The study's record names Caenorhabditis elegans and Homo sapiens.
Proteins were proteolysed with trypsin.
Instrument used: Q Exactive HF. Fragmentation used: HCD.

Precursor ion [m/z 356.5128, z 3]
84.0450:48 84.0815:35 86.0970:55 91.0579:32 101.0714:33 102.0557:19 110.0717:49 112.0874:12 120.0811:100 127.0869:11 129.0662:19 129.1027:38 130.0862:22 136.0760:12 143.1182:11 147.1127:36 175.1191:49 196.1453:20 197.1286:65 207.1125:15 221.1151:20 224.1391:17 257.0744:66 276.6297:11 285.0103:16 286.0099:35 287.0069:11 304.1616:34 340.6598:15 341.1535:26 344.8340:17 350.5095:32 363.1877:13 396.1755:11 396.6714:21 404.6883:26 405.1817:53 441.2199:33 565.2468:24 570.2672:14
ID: QLQQEHER, probability 0.98
Elemental formula: C43H70N16O16
Calculated mass: 1066.5156 Da
Precursor mass error: +0.9 ppm
Protein match: Uncharacterized protein (CELE_ZK154.4, Q94313)
Organism: Caenorhabditis elegans
Precursor neutral mass: 1066.517 Da
Order not fixed by the main ion series: Q1-Q4
Identified fragments: 84.0450 = E-H2O immonium, 86.0970 = L/I immonium, 101.0714 = a1, 102.0557 = E immonium, 110.0717 = H immonium, 112.0874 = R-NH3 immonium, 175.1191 = y1, 221.1151 = y3²⁺, 224.1391 = b2-H2O, 276.6297 = y4-H2O²⁺, 304.1616 = y2, 340.6598 = y5-H2O²⁺, 341.1535 = y5-NH3²⁺, 350.5095 = p-H2O³⁺, 404.6883 = y6-H2O²⁺, 405.1817 = y6-NH3²⁺, 441.2199 = y3, 570.2672 = y4